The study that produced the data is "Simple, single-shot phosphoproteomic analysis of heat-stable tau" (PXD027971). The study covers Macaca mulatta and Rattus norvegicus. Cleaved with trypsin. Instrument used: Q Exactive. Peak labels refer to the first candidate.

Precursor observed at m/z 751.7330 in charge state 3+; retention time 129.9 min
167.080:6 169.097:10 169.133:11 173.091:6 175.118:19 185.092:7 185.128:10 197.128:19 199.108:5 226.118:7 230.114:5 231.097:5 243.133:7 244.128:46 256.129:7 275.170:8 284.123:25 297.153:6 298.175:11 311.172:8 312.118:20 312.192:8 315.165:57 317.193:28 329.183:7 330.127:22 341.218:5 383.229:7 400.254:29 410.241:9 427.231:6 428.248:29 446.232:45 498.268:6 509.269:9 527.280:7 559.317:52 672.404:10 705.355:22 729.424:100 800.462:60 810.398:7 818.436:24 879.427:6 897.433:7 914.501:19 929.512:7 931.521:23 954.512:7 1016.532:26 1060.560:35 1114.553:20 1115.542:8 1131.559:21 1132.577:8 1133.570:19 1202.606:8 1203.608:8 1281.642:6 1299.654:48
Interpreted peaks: 175.118 (y(1)) | 317.193 (y(3)) | 446.232 (y(4)) | 559.317 (y(5)) | 672.404 (y(6)) | 729.424 (y(7)) | 800.462 (y(8)) | 929.512 (y(9)) | 1016.532 (y(10)) | 1131.559 (y(11)) | 1202.606 (y(12)) | 1299.654 (y(13)) | 244.128 (b(3)) | 315.165 (b(4)) | 428.248 (b(5)) | 954.512 (b(11)) | 1114.553 (y(11)-NH3) | 1281.642 (y(13)-H2O) | 226.118 (b(3)-H2O) | 297.153 (b(4)-H2O) | 410.241 (b(5)-H2O) | 400.254 (a(5)) | 169.097 (int. PA) | 169.133 (int. PV-CO) | 173.091 (int. TA) | 185.128 (int. AL) | 197.128 (int. PV) | 199.108 (int. TP) | 230.114 (int. TAG) | 243.133 (int. LE) | 256.129 (int. GTP) | 284.123 (int. PAD) | 298.175 (int. PVT) | 329.183 (int. VTAG) | 341.218 (int. GVAL) | 527.280 (int. PVTAGT) | 1203.608 (y(12)+i)
Best candidate: SGVALPVTAGTPADSEAGLLEAAR (prob. 0.90)
Modifications: none; Chemical formula: C96H161N27O35; Calculated mass: 2252.1648 Da; Mass error: +5.5 ppm; Intensity explained: 73%; Backbone bonds with an ion: 15 of 23; From protein: Phosphoinositide phospholipase C (PLCL1, H9ERR5); Species: Macaca mulatta; Precursor neutral mass: 2252.177 Da; Stretches of unproven order: S1-V3, P6-T11